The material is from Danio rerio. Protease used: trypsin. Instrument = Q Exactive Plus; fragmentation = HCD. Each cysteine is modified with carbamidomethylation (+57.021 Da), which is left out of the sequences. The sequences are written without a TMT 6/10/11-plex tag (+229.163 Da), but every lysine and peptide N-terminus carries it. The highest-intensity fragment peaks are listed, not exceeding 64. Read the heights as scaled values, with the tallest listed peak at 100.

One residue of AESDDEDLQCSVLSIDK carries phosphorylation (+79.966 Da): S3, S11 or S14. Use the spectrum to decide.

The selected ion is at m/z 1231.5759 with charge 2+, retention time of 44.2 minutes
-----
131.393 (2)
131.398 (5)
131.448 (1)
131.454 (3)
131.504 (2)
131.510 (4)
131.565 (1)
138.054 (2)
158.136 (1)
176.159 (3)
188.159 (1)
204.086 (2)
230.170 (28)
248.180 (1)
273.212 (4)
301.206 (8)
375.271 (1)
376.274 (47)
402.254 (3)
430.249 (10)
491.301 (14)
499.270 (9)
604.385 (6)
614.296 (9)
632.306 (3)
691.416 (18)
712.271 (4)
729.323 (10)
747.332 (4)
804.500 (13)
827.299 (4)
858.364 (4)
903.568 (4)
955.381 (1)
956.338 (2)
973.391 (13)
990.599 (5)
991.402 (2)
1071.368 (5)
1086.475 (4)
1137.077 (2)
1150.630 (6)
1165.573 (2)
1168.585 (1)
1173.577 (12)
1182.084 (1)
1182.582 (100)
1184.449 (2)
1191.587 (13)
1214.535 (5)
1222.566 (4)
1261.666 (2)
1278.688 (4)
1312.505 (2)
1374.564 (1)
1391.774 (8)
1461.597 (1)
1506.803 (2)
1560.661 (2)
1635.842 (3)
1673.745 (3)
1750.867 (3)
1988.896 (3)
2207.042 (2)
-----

S3 bears the modification, and the peptide is AES[Phospho]DDEDLQCSVLSIDK. There is a fit between b7 at 1071.368, y8 at 1150.630 and y10 at 1391.774 and S3, and none between b7 at 1071.368, y8 at 1150.630 and y10 at 1391.774 and S11. For y4 at 691.416, y5 at 804.500 and y10 at 1391.774, S3 gives a match and placement on S14 gives none.

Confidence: confident
Marked peaks: cleaved tag at 230.170, a1 at 273.212, b1 at 301.206, y1 at 376.274, a2 at 402.254, b2 at 430.249, y2 at 491.301, b3-H3PO4 at 499.270, y3 at 604.385, b4-H3PO4 at 614.296, y4 at 691.416, b4 at 712.271, b5-H3PO4 at 729.323, y5 at 804.500, b5 at 827.299, b6-H3PO4 at 858.364, y6 at 903.568, b6 at 956.338, b7-H3PO4 at 973.391, y7 at 990.599, b7 at 1071.368, b8-H3PO4 at 1086.475, y8 at 1150.630, precursor-H3PO4 2+ at 1182.582, b8 at 1184.449, b9-H3PO4 at 1214.535, precursor-H2O 2+ at 1222.566, y9-NH3 at 1261.666, y9 at 1278.688, b9 at 1312.505, b10-H3PO4 at 1374.564, y10 at 1391.774, b11-H3PO4 at 1461.597, y11 at 1506.803, b12-H3PO4 at 1560.661, y12 at 1635.842, b13-H3PO4 at 1673.745, y13 at 1750.867, b16-H3PO4 at 1988.896